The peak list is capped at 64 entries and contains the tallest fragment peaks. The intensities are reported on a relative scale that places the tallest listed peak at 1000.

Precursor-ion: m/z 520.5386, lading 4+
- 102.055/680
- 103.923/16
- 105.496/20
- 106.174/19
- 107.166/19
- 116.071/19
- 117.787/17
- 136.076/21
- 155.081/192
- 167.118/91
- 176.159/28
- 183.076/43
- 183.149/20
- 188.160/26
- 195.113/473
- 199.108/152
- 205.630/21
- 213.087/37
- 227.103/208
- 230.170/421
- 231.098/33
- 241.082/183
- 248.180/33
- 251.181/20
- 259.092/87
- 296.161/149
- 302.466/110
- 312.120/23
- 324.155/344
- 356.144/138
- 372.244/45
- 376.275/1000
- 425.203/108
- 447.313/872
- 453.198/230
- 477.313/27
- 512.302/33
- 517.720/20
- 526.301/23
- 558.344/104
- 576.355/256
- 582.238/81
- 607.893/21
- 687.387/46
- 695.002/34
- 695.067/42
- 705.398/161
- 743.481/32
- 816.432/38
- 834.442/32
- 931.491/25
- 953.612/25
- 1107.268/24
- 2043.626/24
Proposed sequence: [TMT6plex]-SK[TMT6plex]S[Phospho]PLPPEEEAK[TMT6plex] [0.80]; [TMT6plex]-S[Phospho]K[TMT6plex]SPLPPEEEAK[TMT6plex] [0.15]
Protein match: Heterogeneous nuclear ribonucleoprotein U-like protein 2 (HNRNPUL2, Q1KMD3); Protein positions: 226-237; Neutral mass: 2078.125 Da
Marked peaks for the leading candidate: 376.275 is y(1), 447.313 is y(2), 102.055 is imm E, 230.170 is cleaved tag, 324.155 is internal PPE, 576.355 is y(3), 453.198 is internal PPEE, 705.398 is y(4), 356.144 is internal PEE, 558.344 is y(3)-H2O, 582.238 is internal PPEEE, 687.387 is y(4)-H2O, 372.244 is b(3)-H3PO4^2, 816.432 is y(5)-H2O, 834.442 is y(5), 743.481 is b(3)-H3PO4, 477.313 is b(5)-H3PO4^2, 931.491 is y(6), 953.612 is b(5)-H3PO4, 526.301 is b(5)^2

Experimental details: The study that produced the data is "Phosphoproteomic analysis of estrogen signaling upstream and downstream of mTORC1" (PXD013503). Source species: Homo sapiens. The sample: strain: MCF-7; material: cells; mixed conditions: estrogen; estrogen plus rapamycin. Measured on Q Exactive.